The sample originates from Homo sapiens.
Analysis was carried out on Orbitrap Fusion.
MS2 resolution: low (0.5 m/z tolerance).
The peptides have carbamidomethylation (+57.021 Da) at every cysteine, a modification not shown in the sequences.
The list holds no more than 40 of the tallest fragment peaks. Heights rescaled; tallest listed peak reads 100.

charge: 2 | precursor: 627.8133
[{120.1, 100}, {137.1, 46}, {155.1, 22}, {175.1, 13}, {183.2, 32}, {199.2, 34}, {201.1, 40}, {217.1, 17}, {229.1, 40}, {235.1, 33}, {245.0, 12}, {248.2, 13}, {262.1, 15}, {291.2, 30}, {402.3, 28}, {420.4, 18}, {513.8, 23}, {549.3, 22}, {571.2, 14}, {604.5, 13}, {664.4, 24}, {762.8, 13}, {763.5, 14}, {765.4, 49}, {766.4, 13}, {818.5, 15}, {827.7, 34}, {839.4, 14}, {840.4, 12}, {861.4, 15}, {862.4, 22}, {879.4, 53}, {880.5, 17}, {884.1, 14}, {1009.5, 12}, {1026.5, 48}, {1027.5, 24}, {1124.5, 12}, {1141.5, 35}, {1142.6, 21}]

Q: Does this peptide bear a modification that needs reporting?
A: Yes (a heavy SILAC label on K9 and a heavy SILAC label on K10).

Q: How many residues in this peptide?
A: 10 residues.

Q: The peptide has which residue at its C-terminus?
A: K, lysine.

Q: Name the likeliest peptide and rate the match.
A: LDFNTDEEK[Label:13C(6)15N(2)]K[Label:13C(6)15N(2)]
Conf.: firm

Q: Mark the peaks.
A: 155.1 (y1), 291.2 (y2), 420.4 (y3), 549.3 (y4), 664.4 (y5), 765.4 (y6), 879.4 (y7), 1026.5 (y8), 513.8 (y8++), 1141.5 (y9), 571.2 (y9++), 229.1 (b2), 137.1 (y1-H2O), 402.3 (y3-H2O), 861.4 (y7-H2O), 862.4 (y7-NH3), 1009.5 (y8-NH3), 1124.5 (y9-NH3), 201.1 (a2), 120.1 (Imm-F), 766.4 (y6 M+1), 880.5 (y7 M+1), 1027.5 (y8 M+1), 1142.6 (y9 M+1)